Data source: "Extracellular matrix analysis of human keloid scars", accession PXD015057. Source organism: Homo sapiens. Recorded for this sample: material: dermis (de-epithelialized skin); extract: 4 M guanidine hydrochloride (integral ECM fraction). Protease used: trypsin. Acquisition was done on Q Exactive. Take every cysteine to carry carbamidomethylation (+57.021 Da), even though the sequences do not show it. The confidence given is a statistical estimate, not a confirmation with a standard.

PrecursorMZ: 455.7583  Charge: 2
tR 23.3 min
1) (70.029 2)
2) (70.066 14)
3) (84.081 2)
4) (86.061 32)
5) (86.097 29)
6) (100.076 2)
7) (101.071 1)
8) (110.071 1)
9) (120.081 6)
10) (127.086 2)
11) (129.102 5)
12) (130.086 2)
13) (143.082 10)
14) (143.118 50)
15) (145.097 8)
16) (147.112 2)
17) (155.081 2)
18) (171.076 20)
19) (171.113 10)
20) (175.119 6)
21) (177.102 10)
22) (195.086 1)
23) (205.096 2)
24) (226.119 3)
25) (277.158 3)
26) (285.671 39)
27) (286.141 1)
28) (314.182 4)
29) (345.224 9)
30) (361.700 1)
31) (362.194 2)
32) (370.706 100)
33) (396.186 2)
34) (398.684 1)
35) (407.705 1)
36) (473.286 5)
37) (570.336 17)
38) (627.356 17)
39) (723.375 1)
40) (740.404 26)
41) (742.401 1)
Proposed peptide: GLP[+15.9949]GPQGLR
Assignment confidence: highly likely, 90%
Other contenders: none
Modifications: oxidation on P3
Chemical formula: C39H67N13O12
Calculated monoisotopic mass: 909.5032 Da
Mass error: -1.3 ppm
Backbone bonds with an ion: 6 of 8
Order not shown by the fragments: G1-L2, G7-L8
Annotation:
70.066  Imm-P
86.097  Imm-L/I
101.071  Imm-Q
127.086  internal-GP-CO
143.082  internal-P[+15.9949]G-CO
143.118  a2
155.081  internal-GP
171.076  internal-P[+15.9949]G
171.113  b2
175.119  y1
226.119  internal-PQ
277.158  y5-NH3++
285.671  y5++
314.182  y6++
345.224  y3
362.194  y7-NH3++
370.706  y7++
396.186  internal-P[+15.9949]GPQ
473.286  y4
570.336  y5
627.356  y6
723.375  y7-NH3
740.404  y7